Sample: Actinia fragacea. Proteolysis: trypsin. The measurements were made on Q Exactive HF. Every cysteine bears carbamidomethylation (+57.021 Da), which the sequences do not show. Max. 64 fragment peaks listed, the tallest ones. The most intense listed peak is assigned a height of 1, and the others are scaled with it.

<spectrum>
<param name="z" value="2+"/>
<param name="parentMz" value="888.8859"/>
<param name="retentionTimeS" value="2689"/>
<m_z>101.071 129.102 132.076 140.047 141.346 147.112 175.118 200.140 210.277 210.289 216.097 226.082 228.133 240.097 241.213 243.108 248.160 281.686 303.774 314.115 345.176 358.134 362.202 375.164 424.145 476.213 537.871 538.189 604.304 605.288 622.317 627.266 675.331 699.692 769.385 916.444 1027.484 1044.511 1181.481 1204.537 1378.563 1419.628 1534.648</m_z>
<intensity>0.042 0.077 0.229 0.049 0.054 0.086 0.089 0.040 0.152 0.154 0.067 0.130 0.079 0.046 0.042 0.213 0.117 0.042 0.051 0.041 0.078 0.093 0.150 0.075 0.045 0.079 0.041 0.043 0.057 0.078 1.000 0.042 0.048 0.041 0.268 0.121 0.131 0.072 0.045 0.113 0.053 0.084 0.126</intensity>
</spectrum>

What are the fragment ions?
{"imm Q": 101.071, "y1-H2O": 129.102, "y1": 147.112, "int. SQ": 216.097, "b2-NH3": 226.082, "b2": 243.108, "y2": 248.160, "y3-NH3": 345.176, "b3": 358.134, "y3": 362.202, "int. PYN": 375.164, "int. PYNT": 476.213, "y5-H2O": 604.304, "y5-NH3": 605.288, "y5": 622.317, "y6": 769.385, "y7": 916.444, "y8-NH3": 1027.484, "y8": 1044.511, "y9": 1204.537, "y11": 1419.628, "y12": 1534.648}

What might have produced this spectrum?
NQDSQCQFFPYNTK
ID confidence: near certain, 99%
Next best: none

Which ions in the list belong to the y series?
y1, y2, y3, y5, y6, y7, y8, y9, y11 and y12.